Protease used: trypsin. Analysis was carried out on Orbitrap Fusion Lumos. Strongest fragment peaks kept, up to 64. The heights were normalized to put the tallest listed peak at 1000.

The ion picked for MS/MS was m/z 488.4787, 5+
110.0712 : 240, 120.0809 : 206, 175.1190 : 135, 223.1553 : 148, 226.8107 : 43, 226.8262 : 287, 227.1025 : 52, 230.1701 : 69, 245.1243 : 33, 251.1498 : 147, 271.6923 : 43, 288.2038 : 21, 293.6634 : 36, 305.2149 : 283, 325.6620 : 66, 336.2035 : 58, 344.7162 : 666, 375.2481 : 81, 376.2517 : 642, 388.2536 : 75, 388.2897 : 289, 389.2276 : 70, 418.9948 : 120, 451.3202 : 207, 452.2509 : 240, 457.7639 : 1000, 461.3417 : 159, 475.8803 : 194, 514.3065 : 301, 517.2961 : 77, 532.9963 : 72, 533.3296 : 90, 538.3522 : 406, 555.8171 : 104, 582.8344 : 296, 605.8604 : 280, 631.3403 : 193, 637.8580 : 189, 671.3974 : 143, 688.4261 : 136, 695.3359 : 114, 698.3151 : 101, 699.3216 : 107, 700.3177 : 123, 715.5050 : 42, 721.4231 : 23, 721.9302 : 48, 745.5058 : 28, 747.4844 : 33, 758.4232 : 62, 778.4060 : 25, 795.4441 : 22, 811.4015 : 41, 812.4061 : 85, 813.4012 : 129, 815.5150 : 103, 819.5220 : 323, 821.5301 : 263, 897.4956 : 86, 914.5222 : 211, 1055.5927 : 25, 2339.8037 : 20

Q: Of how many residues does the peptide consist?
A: 14 residues long.

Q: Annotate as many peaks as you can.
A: y1 +R = 175.1190, y2 +I = 288.2038, y5 +PFR = 688.4261, y5^2 = 344.7162, y7 +PE = 914.5222, y7^2 = 457.7639, y8^2 +L = 514.3065, y9^2 +H = 582.8344, y10^3 +K(+304.21) = 532.9963, b1 +(+304.21)-M(+15.99) = 452.2509, b3 +EN = 695.3359, b5^2 +FK(+304.21) = 637.8580, y5-17 = 671.3974, y5-17^2 = 336.2035, y7-17 = 897.4956, b2-64 = 517.2961, b3-64 = 631.3403, b4-64 = 778.4060, internal-HL-28 = 223.1553, internal-PE = 227.1025, internal-HL = 251.1498, imm. H = 110.0712, imm. F = 120.0809, intact tag = 305.2149, y10^3 13C = 533.3296

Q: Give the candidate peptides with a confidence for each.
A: (+304.21)-M(+15.99)ENFK(+304.21)HLPEPFRIR
Match probability: 0.99

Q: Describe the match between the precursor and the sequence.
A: The theoretical value, m/z 488.4783, yields a relative error of +0.9 ppm.

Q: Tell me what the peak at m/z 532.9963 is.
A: The peak at m/z 532.9963 is y10^3: the last 10 residues (KHLPEPFRIR), charge 3+.

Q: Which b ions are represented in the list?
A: b1, b3 and b5.

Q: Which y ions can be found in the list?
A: y1, y2, y5, y7, y8, y9 and y10.